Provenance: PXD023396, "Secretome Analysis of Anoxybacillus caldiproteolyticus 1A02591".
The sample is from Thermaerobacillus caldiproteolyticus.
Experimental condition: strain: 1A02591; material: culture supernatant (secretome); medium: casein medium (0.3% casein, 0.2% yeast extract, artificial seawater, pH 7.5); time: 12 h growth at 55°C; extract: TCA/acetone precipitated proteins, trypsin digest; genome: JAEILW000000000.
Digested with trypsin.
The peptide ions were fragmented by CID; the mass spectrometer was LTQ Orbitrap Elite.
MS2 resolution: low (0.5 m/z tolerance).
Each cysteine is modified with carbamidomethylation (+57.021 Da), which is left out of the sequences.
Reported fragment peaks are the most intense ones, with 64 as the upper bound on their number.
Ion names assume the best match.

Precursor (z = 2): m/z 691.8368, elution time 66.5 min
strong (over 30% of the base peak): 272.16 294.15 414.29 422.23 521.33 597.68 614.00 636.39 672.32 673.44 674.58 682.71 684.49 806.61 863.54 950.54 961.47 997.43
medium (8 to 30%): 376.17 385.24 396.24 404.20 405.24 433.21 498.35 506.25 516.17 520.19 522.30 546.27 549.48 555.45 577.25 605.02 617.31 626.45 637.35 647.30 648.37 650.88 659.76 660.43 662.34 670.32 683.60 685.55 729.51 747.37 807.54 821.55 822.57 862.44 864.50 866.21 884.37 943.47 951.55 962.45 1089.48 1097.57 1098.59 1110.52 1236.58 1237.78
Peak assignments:
* 294.15 = y2 +FK
* 422.23 = y3 +Q
* 521.33 = y4 +V
* 636.39 = y5 +D
* 806.61 = y7 +LG
* 863.54 = y8 +G
* 950.54 = y9 +S
* 1097.57 = y10 +M(ox)
* 549.48 = y10 2+
* 614.00 = y11 2+ +E
* 433.21 = b4
* 520.19 = b5 +S
* 577.25 = b6 +G
* 747.37 = b8 +LG
* 862.44 = b9 +D
* 961.47 = b10 +V
* 1089.48 = b11 +Q
* 1236.58 = b12 +F
* 672.32 = b7-H2O
* 943.47 = b10-H2O
* 662.34 = a7
* 404.20 = y3-H2O or y7 2+
* 405.24 = a4 or y3-NH3
* 682.71 = parent-H2O 2+
* 522.30 = y4 iso1
* 637.35 = y5 iso1
* 807.54 = y7 iso1
* 864.50 = y8 iso1
* 951.55 = y9 iso1
* 962.45 = b10 iso1
* 1098.59 = y10 iso1
* 1237.78 = b12 iso1
Hits:
  GVEM(ox)SGLGDVQFK | 99%
Chemical formula: C59H95N15O21S
Calculated mass: 1381.6548 Da
Error: +3.1 ppm
Explained intensity: 55%
Cleavages seen: 10 of 12
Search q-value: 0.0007
Species: Thermaerobacillus caldiproteolyticus
Residues whose order the peaks leave open: G1-V2, L7-G8